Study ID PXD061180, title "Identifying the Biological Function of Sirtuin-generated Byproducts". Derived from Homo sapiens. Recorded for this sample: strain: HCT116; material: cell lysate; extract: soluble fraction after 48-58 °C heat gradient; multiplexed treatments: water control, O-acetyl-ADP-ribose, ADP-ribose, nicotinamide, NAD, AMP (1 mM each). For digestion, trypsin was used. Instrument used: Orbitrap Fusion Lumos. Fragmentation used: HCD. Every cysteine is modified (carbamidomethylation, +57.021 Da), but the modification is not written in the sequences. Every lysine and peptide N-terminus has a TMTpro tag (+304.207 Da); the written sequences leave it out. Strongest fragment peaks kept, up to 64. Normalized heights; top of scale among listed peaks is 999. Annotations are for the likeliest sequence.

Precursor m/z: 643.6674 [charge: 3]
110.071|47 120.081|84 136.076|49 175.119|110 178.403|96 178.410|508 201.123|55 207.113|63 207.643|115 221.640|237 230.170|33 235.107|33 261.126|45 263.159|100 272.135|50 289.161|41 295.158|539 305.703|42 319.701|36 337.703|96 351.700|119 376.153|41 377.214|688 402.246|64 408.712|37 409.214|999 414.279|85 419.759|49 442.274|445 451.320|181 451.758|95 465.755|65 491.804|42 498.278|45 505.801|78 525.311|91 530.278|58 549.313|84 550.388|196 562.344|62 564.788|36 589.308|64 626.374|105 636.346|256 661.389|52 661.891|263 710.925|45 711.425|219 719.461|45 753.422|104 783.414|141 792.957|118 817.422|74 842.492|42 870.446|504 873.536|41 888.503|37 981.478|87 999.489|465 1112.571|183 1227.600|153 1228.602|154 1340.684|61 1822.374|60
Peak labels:
175.119  y1 +R
289.161  y2 +N
402.246  y3 +L
549.313  y4 +F
636.346  y5 +S
783.414  y6 +F
870.446  y7 +S
999.489  y8 +E
1112.571  y9 +I
1227.600  y10 +D
1340.684  y11 +L
442.274  b1 +H
221.640  b1++
589.308  b2 +M[Oxidation]
295.158  b2++
351.700  b3++ +L
817.422  b4 +D
409.214  b4++
465.755  b5++ +I
530.278  b6++ +E
272.135  y2-NH3
981.478  y8-H2O
525.311  b2-CH4SO
753.422  b4-CH4SO
564.788  b7-H2O++
414.279  a1
207.113  internal-SF-CO
235.107  internal-SF
261.126  internal-M[Oxidation]L
376.153  internal-M[Oxidation]LD
110.071  imm H
120.081  imm F
1228.602  y10 isotope
Top candidate: HM[Oxidation]LDIESFSFLNR
Match confidence: near certain
Next best: none
Calculated monoisotopic mass: 1927.9787 Da
Precursor mass error: +0.9 ppm
Explained intensity: 61%
Organism: Homo sapiens
Neutral mass: 1927.980 Da
Order not shown by the fragments: none